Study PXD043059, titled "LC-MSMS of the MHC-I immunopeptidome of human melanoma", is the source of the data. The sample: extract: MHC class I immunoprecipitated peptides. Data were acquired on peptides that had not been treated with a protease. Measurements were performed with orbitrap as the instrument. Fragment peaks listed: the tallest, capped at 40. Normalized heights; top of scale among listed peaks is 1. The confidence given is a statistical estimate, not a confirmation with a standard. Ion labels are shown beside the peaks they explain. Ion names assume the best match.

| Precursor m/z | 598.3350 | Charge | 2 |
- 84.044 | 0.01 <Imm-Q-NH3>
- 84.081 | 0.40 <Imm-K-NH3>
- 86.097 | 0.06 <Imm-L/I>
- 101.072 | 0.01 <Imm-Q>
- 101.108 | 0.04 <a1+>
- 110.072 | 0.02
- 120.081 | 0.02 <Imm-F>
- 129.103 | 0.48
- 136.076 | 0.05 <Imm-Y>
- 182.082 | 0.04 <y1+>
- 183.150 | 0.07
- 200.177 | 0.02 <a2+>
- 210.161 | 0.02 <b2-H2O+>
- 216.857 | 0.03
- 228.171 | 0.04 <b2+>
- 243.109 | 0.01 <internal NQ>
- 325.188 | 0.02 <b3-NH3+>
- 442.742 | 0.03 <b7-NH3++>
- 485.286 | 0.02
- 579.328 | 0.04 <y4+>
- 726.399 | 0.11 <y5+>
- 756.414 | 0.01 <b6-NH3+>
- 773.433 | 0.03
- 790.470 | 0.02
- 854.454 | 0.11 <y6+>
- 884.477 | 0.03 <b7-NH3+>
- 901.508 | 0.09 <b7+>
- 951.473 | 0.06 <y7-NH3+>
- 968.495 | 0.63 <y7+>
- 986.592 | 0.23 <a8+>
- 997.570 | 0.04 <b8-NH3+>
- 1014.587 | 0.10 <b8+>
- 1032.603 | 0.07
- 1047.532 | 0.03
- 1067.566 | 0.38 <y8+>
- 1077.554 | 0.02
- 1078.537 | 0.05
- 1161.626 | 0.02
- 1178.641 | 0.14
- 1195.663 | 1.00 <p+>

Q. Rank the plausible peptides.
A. KVNQFRQLY - 99%

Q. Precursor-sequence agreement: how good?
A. Error in ppm: +3.8 (calculated m/z 598.3327).

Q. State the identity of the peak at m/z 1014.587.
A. You are looking at b8+ at m/z 1014.587, which corresponds to the first 8 residues (KVNQFRQL), charge 1+.

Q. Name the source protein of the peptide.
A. 26S proteasome non-ATPase regulatory subunit 1 (PSMD1, Q99460), residues 705 to 713.